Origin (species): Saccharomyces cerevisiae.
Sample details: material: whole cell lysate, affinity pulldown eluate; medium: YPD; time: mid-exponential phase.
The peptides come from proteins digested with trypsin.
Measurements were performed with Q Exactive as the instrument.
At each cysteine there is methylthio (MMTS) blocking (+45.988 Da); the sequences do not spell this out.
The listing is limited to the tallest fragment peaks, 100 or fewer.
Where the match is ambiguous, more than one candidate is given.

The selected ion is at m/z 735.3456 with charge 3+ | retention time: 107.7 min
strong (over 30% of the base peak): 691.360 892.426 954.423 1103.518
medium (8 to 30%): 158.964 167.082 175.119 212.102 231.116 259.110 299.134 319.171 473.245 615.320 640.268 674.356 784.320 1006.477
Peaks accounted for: 175.119 (y1 +R), 319.171 (y3 +GS), 674.356 (y6 +NIQ), 892.426 (y8 +SM), 1006.477 (y9 +N), 1103.518 (y10 +P), 640.268 (b6), 784.320 (b8 +GS), 954.423 (b10 +IG), 212.102 (internal-PN), 299.134 (internal-PNS)
Shortlist: {"DSHNSVGSIGFPNSMNIQGSR": 0.90}
Modified residues: none | Elemental formula: C90H142N30O33S | Calculated mass: 2203.0076 Da | Error: +3.3 ppm | Bond coverage: 9 of 20 | Source protein: Negative regulator of sporulation MDS3 (MDS3, P53094) | Location: 1180-1200 | Protein's organism: Saccharomyces cerevisiae | Observed mass: 2203.015 Da